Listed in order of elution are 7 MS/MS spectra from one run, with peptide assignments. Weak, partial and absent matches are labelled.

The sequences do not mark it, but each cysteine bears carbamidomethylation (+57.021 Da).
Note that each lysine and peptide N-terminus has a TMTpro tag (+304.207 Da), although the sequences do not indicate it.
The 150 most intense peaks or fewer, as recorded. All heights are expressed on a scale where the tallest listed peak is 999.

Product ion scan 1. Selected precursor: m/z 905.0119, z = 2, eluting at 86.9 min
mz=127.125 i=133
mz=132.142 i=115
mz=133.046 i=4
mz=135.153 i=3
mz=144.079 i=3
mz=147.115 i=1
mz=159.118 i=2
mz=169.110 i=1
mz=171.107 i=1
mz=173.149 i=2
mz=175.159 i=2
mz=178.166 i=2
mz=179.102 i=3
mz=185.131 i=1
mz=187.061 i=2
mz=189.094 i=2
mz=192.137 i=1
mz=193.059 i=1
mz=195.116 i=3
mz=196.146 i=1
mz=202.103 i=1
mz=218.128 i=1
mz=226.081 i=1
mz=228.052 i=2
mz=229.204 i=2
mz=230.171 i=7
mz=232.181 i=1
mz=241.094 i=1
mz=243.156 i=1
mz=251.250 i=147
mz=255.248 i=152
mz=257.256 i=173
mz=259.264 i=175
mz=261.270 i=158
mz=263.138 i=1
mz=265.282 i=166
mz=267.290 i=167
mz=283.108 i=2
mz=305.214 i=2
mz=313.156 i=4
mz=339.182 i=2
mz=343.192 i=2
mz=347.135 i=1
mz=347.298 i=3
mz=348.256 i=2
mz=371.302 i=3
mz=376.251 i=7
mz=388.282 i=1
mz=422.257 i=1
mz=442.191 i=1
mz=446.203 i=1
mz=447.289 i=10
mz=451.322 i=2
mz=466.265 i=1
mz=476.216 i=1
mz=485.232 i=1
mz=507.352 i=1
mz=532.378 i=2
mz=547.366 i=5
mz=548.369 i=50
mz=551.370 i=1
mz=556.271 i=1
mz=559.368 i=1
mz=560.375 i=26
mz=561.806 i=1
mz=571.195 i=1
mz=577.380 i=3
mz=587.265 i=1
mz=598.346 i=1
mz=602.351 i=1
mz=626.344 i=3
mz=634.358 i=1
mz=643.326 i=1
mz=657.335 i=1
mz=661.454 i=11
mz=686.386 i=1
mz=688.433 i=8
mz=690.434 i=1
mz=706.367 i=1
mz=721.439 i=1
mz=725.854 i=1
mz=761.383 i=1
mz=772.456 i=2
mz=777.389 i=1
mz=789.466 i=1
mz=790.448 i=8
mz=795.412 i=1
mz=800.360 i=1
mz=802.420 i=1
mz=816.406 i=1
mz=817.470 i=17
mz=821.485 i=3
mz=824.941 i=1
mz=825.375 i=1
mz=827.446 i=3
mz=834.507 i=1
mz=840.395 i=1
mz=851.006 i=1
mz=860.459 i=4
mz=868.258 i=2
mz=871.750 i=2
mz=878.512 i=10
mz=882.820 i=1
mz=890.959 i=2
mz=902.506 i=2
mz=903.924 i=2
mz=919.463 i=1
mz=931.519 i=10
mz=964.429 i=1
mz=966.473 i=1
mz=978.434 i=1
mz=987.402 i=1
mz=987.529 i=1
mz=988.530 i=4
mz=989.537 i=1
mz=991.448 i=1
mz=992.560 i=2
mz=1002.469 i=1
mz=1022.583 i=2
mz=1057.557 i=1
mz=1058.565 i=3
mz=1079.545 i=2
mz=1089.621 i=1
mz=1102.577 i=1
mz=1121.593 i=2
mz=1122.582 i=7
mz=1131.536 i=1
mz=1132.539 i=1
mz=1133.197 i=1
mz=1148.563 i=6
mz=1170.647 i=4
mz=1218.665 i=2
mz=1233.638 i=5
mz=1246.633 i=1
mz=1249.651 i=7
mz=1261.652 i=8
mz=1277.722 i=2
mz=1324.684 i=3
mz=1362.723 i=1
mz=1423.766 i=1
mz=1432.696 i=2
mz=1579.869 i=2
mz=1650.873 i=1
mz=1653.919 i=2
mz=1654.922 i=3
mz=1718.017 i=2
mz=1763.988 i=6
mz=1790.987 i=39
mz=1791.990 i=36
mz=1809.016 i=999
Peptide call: AALQENGCLPK
Reliability: very likely
Organism: Cricetulus griseus | Precursor neutral mass: 1808.009 Da
Matched peaks: y1 451.322, y2 548.369, y3 661.454, y4 821.485, y5 878.512, y6 992.560, y7 1121.593, y8 1249.651, y9 1362.723, b1 376.251, b2 447.289, b3 560.375, b4 688.433, b5 817.470, b6 931.519, b7 988.530, b8 1148.563, b9 1261.652, b8-NH3 1131.536, a1 348.256, a3 532.378, parent 1809.016, tag ion 305.214, tag reporter 127.125, tag reporter 132.142, tag reporter 135.153, b7 M+1 989.537, b8-NH3 M+1 1132.539

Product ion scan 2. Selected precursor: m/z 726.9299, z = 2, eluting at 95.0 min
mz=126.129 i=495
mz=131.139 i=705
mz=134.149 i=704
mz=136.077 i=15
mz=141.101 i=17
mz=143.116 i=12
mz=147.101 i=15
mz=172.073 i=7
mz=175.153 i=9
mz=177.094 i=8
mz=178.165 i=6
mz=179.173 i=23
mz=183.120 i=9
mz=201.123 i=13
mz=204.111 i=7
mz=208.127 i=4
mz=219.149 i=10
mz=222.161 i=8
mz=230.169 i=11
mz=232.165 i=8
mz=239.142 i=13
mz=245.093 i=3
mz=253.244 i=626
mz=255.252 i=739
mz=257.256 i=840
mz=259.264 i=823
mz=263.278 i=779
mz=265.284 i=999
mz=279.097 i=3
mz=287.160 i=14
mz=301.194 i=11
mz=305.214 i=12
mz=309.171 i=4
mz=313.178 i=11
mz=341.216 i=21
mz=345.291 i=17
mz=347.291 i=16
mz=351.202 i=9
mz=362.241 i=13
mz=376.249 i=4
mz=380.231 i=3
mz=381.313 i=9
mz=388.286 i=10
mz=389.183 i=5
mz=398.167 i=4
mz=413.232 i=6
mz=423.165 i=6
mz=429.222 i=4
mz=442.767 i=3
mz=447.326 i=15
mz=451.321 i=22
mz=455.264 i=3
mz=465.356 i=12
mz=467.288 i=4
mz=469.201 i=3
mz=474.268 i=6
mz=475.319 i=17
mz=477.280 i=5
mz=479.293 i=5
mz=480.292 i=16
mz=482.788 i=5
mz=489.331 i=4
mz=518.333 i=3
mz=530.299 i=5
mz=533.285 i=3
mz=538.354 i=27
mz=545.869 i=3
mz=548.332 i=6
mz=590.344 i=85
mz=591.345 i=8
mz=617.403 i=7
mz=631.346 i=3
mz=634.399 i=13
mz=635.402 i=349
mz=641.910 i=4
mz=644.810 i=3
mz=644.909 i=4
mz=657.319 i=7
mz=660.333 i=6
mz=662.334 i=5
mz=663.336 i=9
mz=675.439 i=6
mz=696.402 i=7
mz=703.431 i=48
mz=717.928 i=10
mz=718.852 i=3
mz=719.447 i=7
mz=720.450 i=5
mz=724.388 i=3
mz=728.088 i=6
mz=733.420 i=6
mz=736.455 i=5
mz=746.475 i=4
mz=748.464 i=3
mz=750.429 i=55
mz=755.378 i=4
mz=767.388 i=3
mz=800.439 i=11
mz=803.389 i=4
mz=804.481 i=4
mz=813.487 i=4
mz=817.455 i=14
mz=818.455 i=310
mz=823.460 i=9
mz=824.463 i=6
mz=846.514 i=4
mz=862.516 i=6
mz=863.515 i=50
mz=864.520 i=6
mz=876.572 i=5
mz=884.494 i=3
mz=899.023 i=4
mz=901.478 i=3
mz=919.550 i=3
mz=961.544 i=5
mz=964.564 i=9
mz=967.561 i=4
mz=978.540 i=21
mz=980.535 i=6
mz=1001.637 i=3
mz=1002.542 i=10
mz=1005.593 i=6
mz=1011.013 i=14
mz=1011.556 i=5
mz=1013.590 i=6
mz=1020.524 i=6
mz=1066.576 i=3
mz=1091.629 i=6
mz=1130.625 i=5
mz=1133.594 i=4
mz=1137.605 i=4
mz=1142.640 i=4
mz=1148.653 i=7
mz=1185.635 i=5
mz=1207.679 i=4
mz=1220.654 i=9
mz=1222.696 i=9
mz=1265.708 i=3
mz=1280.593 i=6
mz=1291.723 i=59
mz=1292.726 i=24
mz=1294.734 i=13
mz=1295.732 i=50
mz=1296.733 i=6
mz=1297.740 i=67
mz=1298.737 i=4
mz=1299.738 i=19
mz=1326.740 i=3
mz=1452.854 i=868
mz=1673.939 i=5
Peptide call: GLDLDPSK
Reliability: very likely
Precursor neutral mass: 1451.845 Da
Matched peaks: y1 451.321, y2 538.354, y3 635.402, y4 750.429, y5 863.515, y6 978.540, y7 1091.629, b1 362.241, b2 475.319, b3 590.344, b4 703.431, b5 818.455, b7 1002.542, b5-H2O 800.439, a2 447.326, a4 675.439, parent-H2O^2 717.928, parent 1452.854, tag ion 305.214, tag reporter 126.129, tag reporter 131.139, tag reporter 134.149, b3 M+1 591.345, y5 M+1 864.520

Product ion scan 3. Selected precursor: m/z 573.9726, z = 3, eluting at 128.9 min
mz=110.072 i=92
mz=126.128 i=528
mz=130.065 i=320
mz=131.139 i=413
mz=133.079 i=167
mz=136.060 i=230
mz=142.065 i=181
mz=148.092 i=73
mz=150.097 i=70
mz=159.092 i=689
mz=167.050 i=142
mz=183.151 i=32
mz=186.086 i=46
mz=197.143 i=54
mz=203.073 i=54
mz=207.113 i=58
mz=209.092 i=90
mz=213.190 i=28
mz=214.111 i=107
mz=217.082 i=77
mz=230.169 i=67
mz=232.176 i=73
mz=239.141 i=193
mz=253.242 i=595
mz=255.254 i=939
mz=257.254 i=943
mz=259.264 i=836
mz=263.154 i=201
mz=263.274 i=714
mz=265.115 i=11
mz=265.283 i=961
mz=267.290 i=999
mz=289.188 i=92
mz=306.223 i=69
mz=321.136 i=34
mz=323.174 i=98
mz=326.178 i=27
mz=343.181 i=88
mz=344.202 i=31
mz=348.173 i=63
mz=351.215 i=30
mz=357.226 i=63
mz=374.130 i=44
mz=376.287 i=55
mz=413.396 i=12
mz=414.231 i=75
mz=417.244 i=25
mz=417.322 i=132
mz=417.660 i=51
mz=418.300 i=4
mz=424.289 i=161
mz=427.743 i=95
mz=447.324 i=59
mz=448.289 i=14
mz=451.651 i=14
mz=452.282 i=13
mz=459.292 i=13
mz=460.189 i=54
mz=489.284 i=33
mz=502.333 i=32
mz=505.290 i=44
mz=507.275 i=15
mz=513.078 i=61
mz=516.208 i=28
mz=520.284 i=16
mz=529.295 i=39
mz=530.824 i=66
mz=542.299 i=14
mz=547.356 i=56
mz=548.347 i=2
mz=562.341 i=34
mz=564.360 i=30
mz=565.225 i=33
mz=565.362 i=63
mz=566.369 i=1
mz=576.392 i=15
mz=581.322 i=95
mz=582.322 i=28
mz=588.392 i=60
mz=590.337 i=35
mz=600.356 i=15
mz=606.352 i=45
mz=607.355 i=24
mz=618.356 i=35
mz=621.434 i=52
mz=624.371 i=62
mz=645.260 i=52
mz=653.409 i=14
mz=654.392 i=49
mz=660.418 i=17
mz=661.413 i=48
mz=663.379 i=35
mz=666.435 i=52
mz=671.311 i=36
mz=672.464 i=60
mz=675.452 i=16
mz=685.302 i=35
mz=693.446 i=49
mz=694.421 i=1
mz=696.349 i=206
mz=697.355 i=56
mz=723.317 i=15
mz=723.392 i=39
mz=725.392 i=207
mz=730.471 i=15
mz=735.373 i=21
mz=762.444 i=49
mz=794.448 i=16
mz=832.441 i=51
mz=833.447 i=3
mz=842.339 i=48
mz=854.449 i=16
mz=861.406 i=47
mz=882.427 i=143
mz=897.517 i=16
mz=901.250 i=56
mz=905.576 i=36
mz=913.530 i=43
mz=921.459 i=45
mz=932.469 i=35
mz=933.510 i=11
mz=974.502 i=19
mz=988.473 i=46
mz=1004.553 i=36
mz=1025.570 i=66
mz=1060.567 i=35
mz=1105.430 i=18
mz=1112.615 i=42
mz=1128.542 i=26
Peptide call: FEDWLCNK
Reliability: very likely
Precursor neutral mass: 1718.896 Da
Matched peaks: y2 565.362, y3 725.392, b1 452.282, b2 581.322, b3 696.349, b4 882.427, a1 424.289, imm W 159.092, tag reporter 126.128, tag reporter 131.139, y2 M+1 566.369, b2 M+1 582.322, b3 M+1 697.355

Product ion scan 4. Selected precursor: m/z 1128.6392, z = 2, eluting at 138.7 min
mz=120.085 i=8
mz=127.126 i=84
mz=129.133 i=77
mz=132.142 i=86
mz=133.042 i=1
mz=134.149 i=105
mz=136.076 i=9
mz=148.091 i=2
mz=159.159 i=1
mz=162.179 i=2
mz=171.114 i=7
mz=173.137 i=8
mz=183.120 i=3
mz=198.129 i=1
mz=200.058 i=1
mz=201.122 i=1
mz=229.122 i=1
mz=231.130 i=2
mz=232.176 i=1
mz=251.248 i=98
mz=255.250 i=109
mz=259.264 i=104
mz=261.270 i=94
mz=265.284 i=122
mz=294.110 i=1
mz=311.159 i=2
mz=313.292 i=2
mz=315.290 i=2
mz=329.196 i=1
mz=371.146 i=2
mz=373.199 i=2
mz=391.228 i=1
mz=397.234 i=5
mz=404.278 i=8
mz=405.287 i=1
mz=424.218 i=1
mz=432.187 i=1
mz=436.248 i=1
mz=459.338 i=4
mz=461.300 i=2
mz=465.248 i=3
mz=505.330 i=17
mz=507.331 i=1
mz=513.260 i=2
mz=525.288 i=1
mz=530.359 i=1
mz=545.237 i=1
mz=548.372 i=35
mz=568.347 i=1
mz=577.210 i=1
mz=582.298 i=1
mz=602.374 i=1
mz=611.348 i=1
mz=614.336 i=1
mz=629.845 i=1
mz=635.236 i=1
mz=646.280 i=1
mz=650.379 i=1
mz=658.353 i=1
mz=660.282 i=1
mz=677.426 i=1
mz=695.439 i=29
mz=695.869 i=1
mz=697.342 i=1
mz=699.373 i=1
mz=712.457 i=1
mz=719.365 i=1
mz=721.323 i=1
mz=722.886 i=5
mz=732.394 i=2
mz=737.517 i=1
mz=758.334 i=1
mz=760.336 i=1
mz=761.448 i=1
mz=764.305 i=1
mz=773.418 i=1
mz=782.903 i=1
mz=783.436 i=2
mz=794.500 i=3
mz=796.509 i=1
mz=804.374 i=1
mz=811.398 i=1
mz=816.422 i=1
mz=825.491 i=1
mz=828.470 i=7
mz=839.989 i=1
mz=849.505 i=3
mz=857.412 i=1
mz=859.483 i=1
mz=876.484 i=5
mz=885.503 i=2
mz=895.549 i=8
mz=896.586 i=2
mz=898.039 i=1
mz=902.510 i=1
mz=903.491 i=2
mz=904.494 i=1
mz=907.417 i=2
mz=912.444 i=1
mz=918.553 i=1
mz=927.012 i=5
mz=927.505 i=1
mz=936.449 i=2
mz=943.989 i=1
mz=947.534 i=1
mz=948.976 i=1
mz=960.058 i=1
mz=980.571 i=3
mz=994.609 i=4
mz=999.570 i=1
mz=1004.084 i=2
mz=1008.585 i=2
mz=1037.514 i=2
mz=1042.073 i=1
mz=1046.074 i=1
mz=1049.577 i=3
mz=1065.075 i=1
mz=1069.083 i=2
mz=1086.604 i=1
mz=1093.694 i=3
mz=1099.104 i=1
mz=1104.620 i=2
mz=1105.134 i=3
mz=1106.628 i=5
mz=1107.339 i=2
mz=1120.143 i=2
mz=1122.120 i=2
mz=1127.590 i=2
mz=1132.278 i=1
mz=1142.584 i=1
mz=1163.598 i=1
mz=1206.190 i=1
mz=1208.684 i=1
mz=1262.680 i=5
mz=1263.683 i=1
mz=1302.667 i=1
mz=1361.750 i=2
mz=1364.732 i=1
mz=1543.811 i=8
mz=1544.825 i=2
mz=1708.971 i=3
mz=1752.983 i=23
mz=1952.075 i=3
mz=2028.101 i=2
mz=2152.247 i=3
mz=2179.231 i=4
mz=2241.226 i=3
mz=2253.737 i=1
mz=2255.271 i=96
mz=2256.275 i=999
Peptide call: VTPPEGYDVVTVFPK
Reliability: toss-up
Precursor neutral mass: 2255.264 Da
Matched peaks: y2 548.372, y3 695.439, y4 794.500, y5 895.549, y6 994.609, y7 1093.694, y13^2 876.484, y14^2 927.012, b1 404.278, b2 505.330, b3 602.374, b5 828.470, b6 885.503, b8 1163.598, b9 1262.680, b10 1361.750, y2-H2O 530.359, y3-H2O 677.426, b12-H2O 1543.811, parent-NH3^2 1120.143, parent 2256.275, imm Y 136.076, tag reporter 127.126, tag reporter 129.133, tag reporter 132.142, tag reporter 134.149, b9 M+1 1263.683, b12-H2O M+1 1544.825

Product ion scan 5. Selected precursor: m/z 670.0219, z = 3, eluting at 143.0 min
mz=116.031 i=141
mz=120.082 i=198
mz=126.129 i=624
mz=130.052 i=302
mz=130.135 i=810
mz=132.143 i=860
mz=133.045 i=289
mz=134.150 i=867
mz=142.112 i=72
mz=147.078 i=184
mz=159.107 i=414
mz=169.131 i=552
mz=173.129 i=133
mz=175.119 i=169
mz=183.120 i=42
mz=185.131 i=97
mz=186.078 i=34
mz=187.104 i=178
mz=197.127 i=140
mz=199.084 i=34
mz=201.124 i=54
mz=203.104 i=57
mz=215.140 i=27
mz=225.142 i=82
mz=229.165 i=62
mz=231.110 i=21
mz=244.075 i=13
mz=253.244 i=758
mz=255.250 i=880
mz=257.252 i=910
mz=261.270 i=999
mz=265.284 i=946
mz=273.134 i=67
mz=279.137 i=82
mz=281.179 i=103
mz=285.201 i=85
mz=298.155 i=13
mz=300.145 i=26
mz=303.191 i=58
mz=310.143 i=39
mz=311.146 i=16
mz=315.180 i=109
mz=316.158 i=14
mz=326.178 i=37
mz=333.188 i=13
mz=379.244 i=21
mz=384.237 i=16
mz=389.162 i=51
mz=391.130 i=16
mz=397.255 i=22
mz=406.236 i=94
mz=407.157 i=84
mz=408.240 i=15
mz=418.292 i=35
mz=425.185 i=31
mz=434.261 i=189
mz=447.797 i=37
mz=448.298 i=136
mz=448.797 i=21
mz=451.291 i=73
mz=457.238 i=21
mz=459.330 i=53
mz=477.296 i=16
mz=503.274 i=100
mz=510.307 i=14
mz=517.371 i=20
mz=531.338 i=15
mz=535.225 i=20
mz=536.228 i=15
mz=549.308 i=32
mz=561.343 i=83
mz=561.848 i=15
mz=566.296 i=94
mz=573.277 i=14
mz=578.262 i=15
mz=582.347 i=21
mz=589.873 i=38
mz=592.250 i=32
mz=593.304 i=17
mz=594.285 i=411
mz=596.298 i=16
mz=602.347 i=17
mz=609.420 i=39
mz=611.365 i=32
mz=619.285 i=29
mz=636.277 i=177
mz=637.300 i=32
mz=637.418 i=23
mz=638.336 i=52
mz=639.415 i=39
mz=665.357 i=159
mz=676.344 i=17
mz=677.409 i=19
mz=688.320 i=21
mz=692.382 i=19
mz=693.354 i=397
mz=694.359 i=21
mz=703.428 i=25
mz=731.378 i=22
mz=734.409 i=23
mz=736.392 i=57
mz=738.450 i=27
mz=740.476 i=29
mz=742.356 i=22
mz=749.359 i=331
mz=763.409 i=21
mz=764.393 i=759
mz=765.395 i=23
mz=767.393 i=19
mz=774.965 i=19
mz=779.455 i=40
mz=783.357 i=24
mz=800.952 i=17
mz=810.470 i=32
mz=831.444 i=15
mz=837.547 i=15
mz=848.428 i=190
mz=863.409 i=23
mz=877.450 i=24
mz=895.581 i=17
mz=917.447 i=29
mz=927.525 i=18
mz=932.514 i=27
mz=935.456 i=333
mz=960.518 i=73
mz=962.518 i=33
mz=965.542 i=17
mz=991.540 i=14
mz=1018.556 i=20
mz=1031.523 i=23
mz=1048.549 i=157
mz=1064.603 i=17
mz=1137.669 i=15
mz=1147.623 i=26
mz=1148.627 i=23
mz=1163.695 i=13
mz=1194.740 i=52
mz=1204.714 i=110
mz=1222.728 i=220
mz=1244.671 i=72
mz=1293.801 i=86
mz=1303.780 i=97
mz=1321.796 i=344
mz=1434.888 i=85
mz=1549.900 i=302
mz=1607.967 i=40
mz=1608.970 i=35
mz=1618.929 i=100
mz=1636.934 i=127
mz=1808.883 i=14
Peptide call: ECVAPVLSVLTECAR
Reliability: near certain
Precursor neutral mass: 2007.044 Da
Matched peaks: y1 175.119, y4 535.225, y5 636.277, y6 749.359, y7 848.428, y8 935.456, y9 1048.549, y10 1147.623, y11 1244.671, b1 434.261, b2 594.285, b3 693.354, b4 764.393, b6 960.518, y3-NH3 389.162, y8-H2O 917.447, y9-NH3 1031.523, a2 566.296, a3 665.357, a6 932.514, int TEC 391.130, tag reporter 126.129, tag reporter 130.135, tag reporter 132.143, tag reporter 134.150, y4 M+1 536.228, b3 M+1 694.359, b4 M+1 765.395, y10 M+1 1148.627
Probable co-eluting peptide: SAKPETVIDSLLQ, 3+, precursor 670.40. Ions: y1 147.078, b3 895.581, b6 1222.728, b7 1321.796, b8 1434.888, b9 1549.900, b10 1636.934

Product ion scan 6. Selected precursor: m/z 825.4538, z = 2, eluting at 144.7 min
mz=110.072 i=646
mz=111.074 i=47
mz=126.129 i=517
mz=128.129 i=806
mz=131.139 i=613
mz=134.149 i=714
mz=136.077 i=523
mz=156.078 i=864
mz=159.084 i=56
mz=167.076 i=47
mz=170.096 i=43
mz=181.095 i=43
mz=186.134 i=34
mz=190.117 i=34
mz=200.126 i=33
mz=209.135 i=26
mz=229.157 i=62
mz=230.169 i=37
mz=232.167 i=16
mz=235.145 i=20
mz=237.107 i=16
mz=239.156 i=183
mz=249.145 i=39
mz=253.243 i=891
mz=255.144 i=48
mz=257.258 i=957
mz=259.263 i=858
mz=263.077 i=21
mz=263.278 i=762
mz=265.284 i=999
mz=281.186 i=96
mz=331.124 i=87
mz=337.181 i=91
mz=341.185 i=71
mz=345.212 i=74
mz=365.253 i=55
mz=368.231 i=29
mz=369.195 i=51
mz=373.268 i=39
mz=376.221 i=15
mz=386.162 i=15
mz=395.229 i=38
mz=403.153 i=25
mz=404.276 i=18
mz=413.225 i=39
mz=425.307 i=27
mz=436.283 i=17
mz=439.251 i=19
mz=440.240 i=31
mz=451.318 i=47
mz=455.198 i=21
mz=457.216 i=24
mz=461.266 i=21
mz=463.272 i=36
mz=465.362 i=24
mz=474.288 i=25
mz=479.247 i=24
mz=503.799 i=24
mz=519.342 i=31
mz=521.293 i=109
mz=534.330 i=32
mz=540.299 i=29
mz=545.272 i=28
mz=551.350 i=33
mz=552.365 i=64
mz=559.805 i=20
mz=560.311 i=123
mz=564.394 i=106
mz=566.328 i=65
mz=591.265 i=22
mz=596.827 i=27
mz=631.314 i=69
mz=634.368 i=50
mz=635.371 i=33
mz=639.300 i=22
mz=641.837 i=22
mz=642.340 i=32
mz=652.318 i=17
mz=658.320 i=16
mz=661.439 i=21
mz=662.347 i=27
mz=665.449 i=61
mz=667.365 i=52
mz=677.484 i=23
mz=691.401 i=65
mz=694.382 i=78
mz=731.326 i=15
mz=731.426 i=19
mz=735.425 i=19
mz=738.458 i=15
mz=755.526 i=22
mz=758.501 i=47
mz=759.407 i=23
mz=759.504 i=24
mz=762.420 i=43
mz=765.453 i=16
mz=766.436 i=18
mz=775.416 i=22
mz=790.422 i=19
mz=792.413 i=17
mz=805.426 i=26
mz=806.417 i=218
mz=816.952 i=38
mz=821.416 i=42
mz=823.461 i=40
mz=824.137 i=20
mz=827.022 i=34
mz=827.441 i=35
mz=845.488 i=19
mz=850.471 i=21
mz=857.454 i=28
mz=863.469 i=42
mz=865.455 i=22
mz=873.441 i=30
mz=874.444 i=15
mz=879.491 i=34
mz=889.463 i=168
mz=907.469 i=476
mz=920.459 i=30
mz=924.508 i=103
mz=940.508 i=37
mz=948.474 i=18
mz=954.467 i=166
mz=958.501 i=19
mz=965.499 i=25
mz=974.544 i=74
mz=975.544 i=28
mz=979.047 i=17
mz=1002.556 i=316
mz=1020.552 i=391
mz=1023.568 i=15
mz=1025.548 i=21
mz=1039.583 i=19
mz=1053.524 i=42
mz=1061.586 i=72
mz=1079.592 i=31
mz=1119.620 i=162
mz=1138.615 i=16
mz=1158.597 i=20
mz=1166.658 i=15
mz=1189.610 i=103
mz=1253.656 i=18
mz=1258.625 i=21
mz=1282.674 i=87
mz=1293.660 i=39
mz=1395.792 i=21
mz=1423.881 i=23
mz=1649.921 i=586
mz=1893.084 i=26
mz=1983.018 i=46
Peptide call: TDIGDTIVYLVH
Reliability: near certain
Precursor neutral mass: 1648.893 Da
Matched peaks: y1 156.078, y2 255.144, y3 368.231, b2 521.293, b3 634.368, b4 691.401, b5 806.417, b6 907.469, b7 1020.552, b8 1119.620, b9 1282.674, b10 1395.792, b6-H2O 889.463, b7-H2O 1002.556, parent-NH3^2 816.952, int IVY 376.221, imm H 110.072, imm Y 136.077, tag reporter 126.129, tag reporter 128.129, tag reporter 131.139, tag reporter 134.149, imm H M+1 111.074, b3 M+1 635.371

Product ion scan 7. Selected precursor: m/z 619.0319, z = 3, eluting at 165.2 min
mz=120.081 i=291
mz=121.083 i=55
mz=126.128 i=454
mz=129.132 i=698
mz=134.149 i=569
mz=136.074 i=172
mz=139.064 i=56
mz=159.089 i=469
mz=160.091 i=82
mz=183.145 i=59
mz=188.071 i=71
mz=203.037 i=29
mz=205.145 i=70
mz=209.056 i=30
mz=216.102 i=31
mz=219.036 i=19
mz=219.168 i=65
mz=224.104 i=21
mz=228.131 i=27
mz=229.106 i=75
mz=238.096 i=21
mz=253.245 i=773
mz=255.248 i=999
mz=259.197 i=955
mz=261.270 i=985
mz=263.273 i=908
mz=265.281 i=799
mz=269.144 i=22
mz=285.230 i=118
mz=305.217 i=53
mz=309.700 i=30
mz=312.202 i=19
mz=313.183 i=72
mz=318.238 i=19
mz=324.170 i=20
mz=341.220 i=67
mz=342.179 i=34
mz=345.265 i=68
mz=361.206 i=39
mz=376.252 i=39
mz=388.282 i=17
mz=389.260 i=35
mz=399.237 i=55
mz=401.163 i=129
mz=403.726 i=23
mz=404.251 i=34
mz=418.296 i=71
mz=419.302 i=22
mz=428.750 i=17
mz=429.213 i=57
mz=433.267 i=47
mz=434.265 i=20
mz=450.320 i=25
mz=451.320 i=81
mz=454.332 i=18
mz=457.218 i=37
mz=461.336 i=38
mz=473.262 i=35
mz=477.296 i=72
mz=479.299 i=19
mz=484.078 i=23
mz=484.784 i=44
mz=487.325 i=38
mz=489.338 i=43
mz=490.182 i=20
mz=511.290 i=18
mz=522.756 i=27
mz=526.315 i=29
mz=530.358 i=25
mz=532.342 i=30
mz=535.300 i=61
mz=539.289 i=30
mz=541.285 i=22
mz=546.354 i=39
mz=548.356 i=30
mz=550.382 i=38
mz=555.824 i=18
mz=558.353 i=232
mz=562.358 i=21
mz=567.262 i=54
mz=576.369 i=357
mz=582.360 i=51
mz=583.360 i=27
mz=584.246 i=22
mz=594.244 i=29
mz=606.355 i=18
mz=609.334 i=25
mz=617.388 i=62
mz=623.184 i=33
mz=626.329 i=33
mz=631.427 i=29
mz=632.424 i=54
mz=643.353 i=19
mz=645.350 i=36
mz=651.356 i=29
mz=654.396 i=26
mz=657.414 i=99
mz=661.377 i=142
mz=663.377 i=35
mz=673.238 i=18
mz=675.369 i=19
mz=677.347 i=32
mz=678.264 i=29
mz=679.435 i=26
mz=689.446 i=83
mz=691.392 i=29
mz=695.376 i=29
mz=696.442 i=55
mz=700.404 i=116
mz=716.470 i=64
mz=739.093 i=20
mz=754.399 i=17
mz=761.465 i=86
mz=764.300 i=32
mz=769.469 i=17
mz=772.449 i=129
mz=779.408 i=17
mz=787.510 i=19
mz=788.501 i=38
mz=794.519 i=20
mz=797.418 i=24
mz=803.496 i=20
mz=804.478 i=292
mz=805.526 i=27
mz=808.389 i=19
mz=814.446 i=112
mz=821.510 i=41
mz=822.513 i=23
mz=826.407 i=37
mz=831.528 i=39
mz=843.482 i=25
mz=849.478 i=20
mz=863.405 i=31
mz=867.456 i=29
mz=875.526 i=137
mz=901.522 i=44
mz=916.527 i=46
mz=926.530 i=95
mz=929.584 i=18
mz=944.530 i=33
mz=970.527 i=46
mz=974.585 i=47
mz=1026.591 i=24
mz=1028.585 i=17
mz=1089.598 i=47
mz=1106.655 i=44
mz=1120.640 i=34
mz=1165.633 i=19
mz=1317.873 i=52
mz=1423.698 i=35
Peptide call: TAVLDAVDALMK
Reliability: very likely
Precursor neutral mass: 1854.074 Da
Matched peaks: y1 451.320, y2 582.360, y7^2 526.315, b2 477.296, b3 576.369, b4 689.446, b5 804.478, b6 875.526, b7 974.585, b8 1089.598, b3-H2O 558.353, tag ion 305.217, tag reporter 126.128, tag reporter 129.132, tag reporter 134.149, y2 M+1 583.360

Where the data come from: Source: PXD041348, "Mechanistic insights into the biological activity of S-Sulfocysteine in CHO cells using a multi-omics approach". Sample origin: Cricetulus griseus. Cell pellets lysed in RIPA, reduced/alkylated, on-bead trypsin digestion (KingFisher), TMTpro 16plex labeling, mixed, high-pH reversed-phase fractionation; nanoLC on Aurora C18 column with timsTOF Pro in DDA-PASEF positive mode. Experimental condition: run type: fraction series; strain: CHO-K1 GS; material: cells; extract: tryptic peptides, high pH reversed-phase fraction; fraction: fraction 3. Protease: trypsin. Acquisition instrument: timsTOF Pro.